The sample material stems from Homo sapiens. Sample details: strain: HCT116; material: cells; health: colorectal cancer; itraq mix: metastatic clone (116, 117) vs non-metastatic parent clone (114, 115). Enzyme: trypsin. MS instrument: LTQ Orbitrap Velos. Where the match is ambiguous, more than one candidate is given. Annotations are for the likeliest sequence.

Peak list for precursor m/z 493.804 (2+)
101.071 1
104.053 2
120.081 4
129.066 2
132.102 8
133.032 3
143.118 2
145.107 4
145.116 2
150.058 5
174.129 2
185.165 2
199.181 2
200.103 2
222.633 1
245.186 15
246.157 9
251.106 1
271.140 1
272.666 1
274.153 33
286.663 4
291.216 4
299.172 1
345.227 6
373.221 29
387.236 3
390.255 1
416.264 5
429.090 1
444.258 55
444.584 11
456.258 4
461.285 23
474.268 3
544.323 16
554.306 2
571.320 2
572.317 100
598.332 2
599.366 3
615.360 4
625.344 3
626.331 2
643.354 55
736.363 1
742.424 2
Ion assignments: 132.102: y1 +L; 245.186: y2 +L; 274.153: b1 +[iTRAQ4plex]-E; 373.221: b2 +V; 444.258: b3 +A; 572.317: b4 +Q; 643.354: b5 +A; 742.424: b6 +V; 554.306: b4-H2O; 625.344: b5-H2O; 626.331: b5-NH3; 246.157: a1; 345.227: a2; 416.264: a3; 544.323: a4; 615.360: a5; 200.103: internal AQ; 271.140: internal AQA; 299.172: internal VAQ; 101.071: Q immonium
Ranking: {"[iTRAQ4plex]-EVAQAVLL": "very high, 99%"}
Modified residues: an iTRAQ 4-plex tag on the N-terminus
Calculated monoisotopic mass: 985.5930 Da
Matched intensity: 79%
Backbone bonds with an ion: 7 of 7
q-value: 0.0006
Protein match: Serine palmitoyltransferase 1 (SPTLC1, O15269)
Location: 466-473
Organism: Homo sapiens
Observed mass: 985.593 Da
Order taken from the database: none